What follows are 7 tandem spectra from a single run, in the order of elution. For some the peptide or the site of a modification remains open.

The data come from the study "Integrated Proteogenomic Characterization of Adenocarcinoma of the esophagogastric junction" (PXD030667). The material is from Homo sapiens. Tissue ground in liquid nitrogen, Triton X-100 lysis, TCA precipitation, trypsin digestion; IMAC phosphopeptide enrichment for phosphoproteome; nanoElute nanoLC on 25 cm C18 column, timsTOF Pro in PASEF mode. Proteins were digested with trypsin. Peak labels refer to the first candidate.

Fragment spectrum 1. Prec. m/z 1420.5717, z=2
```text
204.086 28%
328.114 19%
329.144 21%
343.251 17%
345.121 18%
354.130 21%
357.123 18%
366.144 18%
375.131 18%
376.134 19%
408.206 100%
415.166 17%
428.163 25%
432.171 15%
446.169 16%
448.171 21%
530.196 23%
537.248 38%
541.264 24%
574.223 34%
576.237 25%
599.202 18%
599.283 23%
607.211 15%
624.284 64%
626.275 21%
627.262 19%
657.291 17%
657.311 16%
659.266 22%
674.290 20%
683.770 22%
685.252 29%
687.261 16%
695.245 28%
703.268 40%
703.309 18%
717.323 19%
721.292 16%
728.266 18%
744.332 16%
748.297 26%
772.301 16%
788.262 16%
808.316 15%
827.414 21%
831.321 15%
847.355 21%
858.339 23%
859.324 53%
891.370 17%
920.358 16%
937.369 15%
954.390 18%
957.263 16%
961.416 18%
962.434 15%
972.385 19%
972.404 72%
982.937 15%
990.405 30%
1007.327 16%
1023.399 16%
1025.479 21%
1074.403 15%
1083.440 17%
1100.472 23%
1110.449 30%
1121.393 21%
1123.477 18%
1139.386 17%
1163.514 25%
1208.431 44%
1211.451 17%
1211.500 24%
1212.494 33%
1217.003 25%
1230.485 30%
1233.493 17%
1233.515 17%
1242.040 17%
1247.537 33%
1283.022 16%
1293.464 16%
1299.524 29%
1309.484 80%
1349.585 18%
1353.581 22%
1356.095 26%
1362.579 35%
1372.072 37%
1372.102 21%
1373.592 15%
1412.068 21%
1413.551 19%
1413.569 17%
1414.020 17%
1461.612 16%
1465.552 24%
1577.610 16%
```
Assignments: 408.21 y4, 1309.48 y12, 972.40 b9-H2O, 624.28 y6, 859.32 b8-H2O, 1208.43 y11, 703.27 b6, 537.25 y5, 574.22 b5, 1212.49 y12-H3PO4 M+1, 1247.54 b11, 1230.49 b11-NH3, 1110.45 y11-H3PO4, 990.41 b9, 685.25 b6-H2O, 428.16 b4-H2O, 1211.50 y12-H3PO4, 1465.55 y14, 1100.47 b10-H2O, 1121.39 y10, 329.14 internal AQE, 1412.07 parent-NH3^2+, 375.13 b3, 357.12 b3-H2O, 1233.52 y23^2+, 721.29 y7-H2O, 772.30 b7-H2O, 446.17 b4, 808.32 y8-H3PO4, 432.17 internal QESS
Best match: ENMAQESSIQEQGVTSNTS(ph)DSESSSK
Certainty: 0.85
Competing matches: ENMAQESSIQEQGVTSNT(ph)SDSESSSK 0.10
Modified residues: phosphorylation on S19
Neutral mass: 2839.129 Da
Stretches of unproven order: E1-M3, S7-I9, Q10-E11, G13-V14, N17-D20, S23-K26

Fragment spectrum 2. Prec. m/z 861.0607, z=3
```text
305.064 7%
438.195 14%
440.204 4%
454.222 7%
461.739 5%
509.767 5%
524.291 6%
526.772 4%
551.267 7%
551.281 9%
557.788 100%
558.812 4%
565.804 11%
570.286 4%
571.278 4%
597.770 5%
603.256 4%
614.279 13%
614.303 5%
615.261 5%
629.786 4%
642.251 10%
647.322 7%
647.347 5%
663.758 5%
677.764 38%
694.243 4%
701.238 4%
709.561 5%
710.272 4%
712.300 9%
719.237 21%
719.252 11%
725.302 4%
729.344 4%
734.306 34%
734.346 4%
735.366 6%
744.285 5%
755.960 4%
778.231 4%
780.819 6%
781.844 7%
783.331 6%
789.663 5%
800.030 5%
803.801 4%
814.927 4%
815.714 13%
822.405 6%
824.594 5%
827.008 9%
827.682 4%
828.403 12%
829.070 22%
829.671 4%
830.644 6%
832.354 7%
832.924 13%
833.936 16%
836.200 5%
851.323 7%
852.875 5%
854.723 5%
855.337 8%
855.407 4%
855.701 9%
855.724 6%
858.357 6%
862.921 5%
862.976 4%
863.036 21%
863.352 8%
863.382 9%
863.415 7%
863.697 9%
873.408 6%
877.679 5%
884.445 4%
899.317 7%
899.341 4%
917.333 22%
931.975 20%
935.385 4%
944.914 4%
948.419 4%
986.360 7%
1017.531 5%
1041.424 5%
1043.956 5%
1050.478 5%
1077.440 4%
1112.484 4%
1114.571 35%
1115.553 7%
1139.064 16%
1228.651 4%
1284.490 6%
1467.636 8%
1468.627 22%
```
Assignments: 557.79 y10^2+, 677.76 b13^2+, 1114.57 y10, 734.31 b14^2+, 917.33 b8, 719.24 b6, 931.98 y18^2+, 1139.06 y22^2+, 438.20 internal PPGDA, 832.92 y16^2+, 828.40 parent-H3PO4^3+, 642.25 b12^2+, 551.28 internal PPGDAL, 1467.64 b14, 305.06 b2, 647.35 y5, 1017.53 y9, 725.30 b14-H2O^2+, 899.34 b8-H2O, 701.24 b6-H2O
Best match: HS(ph)PTSEPTPPGDALPPVSSPHTHR
Certainty: 0.90
Competing matches: none
Modified residues: phosphorylation on S2
Protein's organism: Homo sapiens
Neutral mass: 2580.160 Da
Stretches of unproven order: H1-S2, P3-E6, P7-T8, P9-D12, P16-S19, P20-R24

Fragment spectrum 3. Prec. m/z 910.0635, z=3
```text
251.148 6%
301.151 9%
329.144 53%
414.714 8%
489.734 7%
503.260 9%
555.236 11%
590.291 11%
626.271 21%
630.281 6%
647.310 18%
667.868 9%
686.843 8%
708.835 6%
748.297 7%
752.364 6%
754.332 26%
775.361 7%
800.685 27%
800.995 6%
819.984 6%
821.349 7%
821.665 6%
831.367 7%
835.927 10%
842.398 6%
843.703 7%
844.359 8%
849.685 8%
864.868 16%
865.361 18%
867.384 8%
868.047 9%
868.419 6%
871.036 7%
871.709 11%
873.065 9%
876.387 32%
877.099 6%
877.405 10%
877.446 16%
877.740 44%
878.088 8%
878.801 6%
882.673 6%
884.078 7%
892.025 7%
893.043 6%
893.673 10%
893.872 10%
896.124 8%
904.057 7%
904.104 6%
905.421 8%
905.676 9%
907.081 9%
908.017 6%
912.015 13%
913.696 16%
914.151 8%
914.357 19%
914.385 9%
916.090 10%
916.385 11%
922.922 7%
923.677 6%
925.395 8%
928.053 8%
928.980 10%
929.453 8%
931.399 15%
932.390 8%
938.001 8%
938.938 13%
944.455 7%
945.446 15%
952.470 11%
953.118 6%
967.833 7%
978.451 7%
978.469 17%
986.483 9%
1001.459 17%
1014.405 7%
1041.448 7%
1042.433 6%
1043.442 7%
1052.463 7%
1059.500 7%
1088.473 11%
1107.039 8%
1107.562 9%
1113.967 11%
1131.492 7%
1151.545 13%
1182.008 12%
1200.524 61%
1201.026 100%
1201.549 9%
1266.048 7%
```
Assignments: 1201.03 y23^2+ M+1, 1200.52 y23^2+, 329.14 b4, 754.33 b8, 626.27 b7, 647.31 y7, 1001.46 y11, 931.40 y18^2+, 1151.55 y23-H3PO4^2+, 938.94 y19-H3PO4^2+, 555.24 b6, 590.29 y6, 877.41 parent-H3PO4^3+, 301.15 a4, 503.26 y5, 867.38 y25^3+, 932.39 b18-H2O^2+, 944.46 y10, 904.06 parent-H2O^3+, 843.70 y24^3+, 1041.45 b20^2+, 1043.44 y20-NH3^2+, 630.28 y13^2+
Best match: GAAEPEAQLS(ph)NHLAEEGPAEGSGEAAR
Certainty: 0.90
Competing matches: none
Modified residues: phosphorylation on S10
Protein's organism: Homo sapiens
Neutral mass: 2727.169 Da
Stretches of unproven order: G1-A2, P5-E6, S10-A14, P18-E20, G23-R27

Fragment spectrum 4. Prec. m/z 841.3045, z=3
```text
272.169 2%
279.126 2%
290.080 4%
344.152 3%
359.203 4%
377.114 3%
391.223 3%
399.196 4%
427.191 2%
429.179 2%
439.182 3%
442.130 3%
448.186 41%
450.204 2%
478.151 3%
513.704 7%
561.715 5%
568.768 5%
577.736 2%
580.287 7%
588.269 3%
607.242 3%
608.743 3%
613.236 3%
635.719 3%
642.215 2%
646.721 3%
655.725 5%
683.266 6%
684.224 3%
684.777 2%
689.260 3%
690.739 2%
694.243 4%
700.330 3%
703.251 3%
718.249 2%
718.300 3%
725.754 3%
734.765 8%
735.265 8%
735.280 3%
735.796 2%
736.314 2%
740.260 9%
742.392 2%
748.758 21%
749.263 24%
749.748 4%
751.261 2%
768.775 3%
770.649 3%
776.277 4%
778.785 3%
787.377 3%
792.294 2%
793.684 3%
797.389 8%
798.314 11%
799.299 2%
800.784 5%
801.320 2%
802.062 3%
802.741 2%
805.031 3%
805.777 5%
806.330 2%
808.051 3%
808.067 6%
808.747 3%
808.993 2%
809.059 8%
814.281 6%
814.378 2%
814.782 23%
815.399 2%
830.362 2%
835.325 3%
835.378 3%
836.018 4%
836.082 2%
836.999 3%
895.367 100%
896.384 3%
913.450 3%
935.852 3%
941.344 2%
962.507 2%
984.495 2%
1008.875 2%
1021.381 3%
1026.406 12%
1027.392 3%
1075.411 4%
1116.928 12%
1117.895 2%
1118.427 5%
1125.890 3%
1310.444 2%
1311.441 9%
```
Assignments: 895.37 y8, 448.19 y8^2+, 749.26 b12^2+ M+1, 748.76 b12^2+, 1116.93 y19^2+, 1026.41 y9, 798.31 y7, 797.39 y8-H3PO4, 513.70 y9^2+, 814.28 b13^2+, 655.73 b11^2+, 399.20 y8-H3PO4^2+, 290.08 b2, 359.20 y3, 646.72 b11-H2O^2+, 377.11 b3, 439.18 y8-H2O^2+, 613.24 y5, 700.33 y7-H3PO4, 1310.44 b11
Best match: EC(cam)SEFGHSDTC(cam)WMPGQSS(ph)PSR
Certainty: 0.65
Competing matches: EC(cam)SEFGHSDTC(cam)WMPGQS(ph)SPSR 0.25
Protein's organism: Homo sapiens
Neutral mass: 2520.892 Da

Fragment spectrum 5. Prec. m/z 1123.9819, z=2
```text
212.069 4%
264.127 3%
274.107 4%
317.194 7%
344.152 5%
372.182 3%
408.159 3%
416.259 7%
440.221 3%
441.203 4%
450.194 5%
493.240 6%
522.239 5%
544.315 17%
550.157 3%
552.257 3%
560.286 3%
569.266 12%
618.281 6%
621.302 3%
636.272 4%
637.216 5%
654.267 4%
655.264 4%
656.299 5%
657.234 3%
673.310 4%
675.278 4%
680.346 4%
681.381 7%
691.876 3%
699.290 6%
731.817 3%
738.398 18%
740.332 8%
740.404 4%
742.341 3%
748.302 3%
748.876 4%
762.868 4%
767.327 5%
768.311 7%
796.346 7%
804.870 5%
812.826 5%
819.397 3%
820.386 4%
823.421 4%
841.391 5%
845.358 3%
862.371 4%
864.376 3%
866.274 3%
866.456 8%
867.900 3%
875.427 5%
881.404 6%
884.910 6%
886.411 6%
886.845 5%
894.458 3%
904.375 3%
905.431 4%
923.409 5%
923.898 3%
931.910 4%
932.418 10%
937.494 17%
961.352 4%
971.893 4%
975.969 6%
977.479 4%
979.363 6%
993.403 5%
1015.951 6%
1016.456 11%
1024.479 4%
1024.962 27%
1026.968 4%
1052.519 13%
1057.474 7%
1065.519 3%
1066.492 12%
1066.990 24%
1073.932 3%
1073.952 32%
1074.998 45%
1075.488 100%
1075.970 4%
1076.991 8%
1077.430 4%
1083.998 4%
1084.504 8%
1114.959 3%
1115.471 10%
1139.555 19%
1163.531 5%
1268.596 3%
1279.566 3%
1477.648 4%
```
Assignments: 1075.00 parent-H3PO4^2+, 1024.96 y19^2+, 1139.56 y11, 738.40 y7, 937.49 y9, 544.32 y5, 1052.52 y10, 1016.46 y19-NH3^2+, 1115.47 parent-NH3^2+, 866.46 y8, 317.19 y3, 416.26 y4, 681.38 y6, 768.31 b8-H3PO4, 881.40 b9-H3PO4, 1015.95 y19-H2O^2+, 975.97 y19-H3PO4^2+, 884.91 y17^2+, 979.36 b9, 841.39 y16^2+, 637.22 b6, 961.35 b9-H2O, 654.27 b7-H3PO4, 1268.60 y12
Best match: (pyro)-QSLS(ph)SADNLESDAQGHQVAAR
Certainty: 0.80
Competing matches: (pyro)-QS(ph)LSSADNLESDAQGHQVAAR 0.15; (pyro)-QSLSS(ph)ADNLESDAQGHQVAAR 0.05
Protein's organism: Homo sapiens
Neutral mass: 2245.949 Da

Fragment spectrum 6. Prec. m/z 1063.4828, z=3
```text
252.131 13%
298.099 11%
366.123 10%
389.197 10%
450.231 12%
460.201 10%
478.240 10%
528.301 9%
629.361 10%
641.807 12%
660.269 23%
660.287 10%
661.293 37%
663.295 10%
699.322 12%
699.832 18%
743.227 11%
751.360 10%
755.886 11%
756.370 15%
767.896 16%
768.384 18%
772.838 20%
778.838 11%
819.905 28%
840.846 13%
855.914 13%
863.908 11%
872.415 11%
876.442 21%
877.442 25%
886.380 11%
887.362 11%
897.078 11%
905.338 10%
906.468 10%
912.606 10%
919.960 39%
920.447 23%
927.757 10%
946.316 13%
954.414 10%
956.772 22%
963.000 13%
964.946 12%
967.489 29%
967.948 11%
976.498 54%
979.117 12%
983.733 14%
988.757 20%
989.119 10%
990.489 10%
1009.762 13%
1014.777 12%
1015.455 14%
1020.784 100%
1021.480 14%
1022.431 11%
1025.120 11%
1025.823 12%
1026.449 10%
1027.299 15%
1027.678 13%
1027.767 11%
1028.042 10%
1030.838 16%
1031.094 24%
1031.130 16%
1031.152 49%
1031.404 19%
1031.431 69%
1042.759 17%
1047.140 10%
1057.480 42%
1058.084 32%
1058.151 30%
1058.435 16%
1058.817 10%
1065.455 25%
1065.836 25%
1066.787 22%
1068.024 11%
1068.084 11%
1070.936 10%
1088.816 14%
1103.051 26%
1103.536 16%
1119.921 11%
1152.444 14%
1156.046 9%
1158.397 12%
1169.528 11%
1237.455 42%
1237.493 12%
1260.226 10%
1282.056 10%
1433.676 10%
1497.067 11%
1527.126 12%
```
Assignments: 976.50 b18^2+, 1237.46 y11, 1057.48 parent-H2O^3+, 919.96 b17^2+, 967.49 b18-H2O^2+, 819.91 b15^2+, 1103.05 b21-H3PO4^2+, 876.44 b16^2+, 1030.84 parent-H3PO4^3+, 1015.46 b10-NH3, 699.32 b13^2+, 641.81 b12^2+, 1022.43 y18^2+, 755.89 b14^2+, 886.38 y8, 629.36 b5, 660.29 y6
Best match: LLHQHDGSGSLHDIQLSLPSS(ph)PEPEDGDK
Certainty: 0.75
Competing matches: LLHQHDGSGSLHDIQLSLPS(ph)SPEPEDGDK 0.15
Protein's organism: Homo sapiens
Neutral mass: 3187.427 Da

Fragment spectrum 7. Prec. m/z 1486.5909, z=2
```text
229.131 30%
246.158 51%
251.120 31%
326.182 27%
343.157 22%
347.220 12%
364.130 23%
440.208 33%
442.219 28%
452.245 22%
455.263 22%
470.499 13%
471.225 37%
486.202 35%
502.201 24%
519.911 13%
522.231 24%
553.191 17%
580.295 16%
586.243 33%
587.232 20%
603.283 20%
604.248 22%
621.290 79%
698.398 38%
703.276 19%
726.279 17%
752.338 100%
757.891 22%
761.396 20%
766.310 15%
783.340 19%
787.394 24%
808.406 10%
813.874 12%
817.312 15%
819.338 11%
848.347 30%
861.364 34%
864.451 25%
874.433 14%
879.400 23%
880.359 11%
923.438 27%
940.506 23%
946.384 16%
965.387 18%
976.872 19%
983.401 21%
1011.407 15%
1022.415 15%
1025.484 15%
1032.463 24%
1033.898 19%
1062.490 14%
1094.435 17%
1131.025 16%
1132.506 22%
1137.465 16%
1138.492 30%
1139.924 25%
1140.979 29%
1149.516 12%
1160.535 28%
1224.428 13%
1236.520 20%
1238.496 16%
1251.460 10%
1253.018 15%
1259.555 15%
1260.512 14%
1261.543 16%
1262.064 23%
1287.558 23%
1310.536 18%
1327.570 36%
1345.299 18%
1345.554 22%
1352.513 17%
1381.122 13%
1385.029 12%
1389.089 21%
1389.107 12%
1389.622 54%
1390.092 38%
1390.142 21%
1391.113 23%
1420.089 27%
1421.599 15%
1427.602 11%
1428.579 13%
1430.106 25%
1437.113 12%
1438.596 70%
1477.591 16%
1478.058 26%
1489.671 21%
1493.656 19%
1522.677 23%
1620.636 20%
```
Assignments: 752.34 y6, 621.29 y5, 246.16 y2, 861.36 y15^2+, 229.13 y2-NH3, 923.44 b9-H3PO4, 1478.06 parent-NH3^2+, 1522.68 y14-H3PO4, 452.25 b5-H3PO4, 343.16 internal VQD, 603.28 y5-H2O, 1620.64 y14, 1033.90 y18^2+, 1352.51 b12, 1477.59 parent-H2O^2+, 1253.02 y22-NH3^2+, 1259.56 y11, 808.41 b8-H3PO4, 1251.46 b11
Best match: S(ph)VSPVQDLDDDTPPS(ph)PAHSDMPYDAR
Certainty: 0.75
Competing matches: S(ph)VSPVQDLDDDTPPSPAHS(ph)DMPYDAR 0.10; SVS(ph)PVQDLDDDTPPS(ph)PAHSDMPYDAR 0.05
Protein's organism: Homo sapiens
Neutral mass: 2971.167 Da